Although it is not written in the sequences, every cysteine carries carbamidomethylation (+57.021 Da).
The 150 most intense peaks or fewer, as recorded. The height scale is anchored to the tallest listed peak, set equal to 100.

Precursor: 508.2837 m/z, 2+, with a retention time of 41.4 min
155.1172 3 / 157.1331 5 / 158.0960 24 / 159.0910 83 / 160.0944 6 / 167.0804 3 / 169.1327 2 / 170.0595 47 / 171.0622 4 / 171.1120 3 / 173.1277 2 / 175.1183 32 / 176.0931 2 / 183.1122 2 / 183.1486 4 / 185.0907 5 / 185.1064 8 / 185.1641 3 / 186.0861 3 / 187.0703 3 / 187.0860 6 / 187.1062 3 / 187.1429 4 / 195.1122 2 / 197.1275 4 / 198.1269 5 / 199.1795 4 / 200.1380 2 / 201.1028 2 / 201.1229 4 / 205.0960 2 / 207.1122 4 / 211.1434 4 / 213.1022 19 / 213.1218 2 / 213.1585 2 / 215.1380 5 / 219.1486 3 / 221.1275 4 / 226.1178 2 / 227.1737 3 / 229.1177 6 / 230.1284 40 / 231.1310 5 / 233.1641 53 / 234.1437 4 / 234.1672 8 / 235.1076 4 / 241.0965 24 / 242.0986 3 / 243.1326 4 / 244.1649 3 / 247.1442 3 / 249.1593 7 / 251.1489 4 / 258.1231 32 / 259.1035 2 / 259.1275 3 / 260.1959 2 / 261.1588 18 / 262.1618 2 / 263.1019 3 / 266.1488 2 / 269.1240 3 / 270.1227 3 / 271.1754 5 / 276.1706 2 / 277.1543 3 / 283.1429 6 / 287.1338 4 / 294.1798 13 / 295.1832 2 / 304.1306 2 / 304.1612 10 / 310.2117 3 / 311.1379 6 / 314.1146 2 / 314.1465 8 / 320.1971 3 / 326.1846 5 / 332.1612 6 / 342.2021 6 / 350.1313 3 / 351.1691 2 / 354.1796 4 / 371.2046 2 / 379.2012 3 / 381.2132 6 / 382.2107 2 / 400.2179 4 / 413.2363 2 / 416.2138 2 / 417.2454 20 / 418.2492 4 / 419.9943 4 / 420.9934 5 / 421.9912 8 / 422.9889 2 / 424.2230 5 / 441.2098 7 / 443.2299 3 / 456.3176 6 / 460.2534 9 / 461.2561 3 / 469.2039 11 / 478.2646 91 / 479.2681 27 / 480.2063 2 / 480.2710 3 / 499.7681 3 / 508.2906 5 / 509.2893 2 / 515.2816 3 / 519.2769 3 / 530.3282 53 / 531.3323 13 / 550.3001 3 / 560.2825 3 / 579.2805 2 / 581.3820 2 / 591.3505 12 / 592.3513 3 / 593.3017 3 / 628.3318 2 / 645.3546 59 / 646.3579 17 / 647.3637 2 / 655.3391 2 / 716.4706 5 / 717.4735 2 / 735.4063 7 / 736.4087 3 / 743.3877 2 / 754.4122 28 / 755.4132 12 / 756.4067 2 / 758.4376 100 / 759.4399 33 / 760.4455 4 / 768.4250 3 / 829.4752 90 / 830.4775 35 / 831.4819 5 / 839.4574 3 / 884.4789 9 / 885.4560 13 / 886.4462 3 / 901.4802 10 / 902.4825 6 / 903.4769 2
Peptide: WALDILER
Assignment confidence: 0.99
Elemental formula: C47H74N12O13
Calculated mass: 1014.5498 Da
Precursor mass error: +3.0 ppm
Bond coverage: 7 of 7
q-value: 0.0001
Measured neutral mass: 1014.553 Da
Matched peaks:
| m/z | ion |
|---|---|
| 175.12 | y1+ |
| 304.16 | y2+ |
| 417.25 | y3+ |
| 530.33 | y4+ |
| 645.35 | y5+ |
| 758.44 | y6+ |
| 829.48 | y7+ |
| 258.12 | b2+ |
| 371.20 | b3+ |
| 287.13 | y2-NH3+ |
| 400.22 | y3-NH3+ |
| 628.33 | y5-NH3+ |
| 230.13 | a2+ |
| 499.77 | p-NH3++ |
| 199.18 | IL-CO internal |
| 201.12 | LD-CO internal |
| 215.14 | LE-CO internal |
| 227.17 | IL internal |
| 229.12 | LD internal |
| 243.13 | LE internal |
| 342.20 | LDI internal |
| 413.24 | ALDI internal |
| 159.09 | W immonium |
| 160.09 | W immonium isotope |
| 231.13 | a2+ isotope |
| 259.13 | b2+ isotope |
| 418.25 | y3+ isotope |
| 531.33 | y4+ isotope |
| 646.36 | y5+ isotope |
| 647.36 | y5+ 2nd isotope |
| 759.44 | y6+ isotope |
| 760.45 | y6+ 2nd isotope |
| 830.48 | y7+ isotope |
| 831.48 | y7+ 2nd isotope |

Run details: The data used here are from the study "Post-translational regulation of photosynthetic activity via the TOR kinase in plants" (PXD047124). The material is from Nicotiana benthamiana. Sample details: material: leaf; treatment: biotin labelling; time: 2 h; extract: streptavidin enrichment of biotinylated proteins. Protein cleavage by trypsin. The fragmentation method was HCD, and the measurements were made on Q Exactive.